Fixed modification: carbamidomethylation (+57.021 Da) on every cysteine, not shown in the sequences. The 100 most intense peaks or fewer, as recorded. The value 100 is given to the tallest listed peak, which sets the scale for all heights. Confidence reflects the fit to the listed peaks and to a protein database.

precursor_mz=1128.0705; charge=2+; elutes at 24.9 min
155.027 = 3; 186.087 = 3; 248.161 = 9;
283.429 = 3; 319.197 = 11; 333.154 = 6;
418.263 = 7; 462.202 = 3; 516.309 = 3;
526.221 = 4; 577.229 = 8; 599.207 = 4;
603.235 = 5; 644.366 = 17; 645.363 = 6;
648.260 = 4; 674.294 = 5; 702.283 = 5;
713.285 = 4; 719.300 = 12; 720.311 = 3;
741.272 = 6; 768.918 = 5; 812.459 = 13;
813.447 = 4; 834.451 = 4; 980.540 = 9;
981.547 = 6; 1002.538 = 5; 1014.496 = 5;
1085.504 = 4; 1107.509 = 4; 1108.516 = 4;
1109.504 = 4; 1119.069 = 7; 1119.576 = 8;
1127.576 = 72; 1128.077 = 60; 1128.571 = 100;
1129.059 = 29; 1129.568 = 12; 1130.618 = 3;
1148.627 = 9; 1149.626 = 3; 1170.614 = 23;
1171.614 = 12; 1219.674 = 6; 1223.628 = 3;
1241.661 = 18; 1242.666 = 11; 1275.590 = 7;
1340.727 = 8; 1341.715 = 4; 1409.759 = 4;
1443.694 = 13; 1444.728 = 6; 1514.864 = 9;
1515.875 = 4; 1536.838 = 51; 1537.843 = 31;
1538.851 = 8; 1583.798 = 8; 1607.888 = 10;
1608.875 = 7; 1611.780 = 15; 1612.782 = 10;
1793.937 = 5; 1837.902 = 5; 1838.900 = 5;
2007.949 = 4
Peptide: unknown
Measured neutral mass: 2254.126 Da

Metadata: Protease: trypsin. Acquisition details: instrument Orbitrap Exploris 240, fragmentation HCD.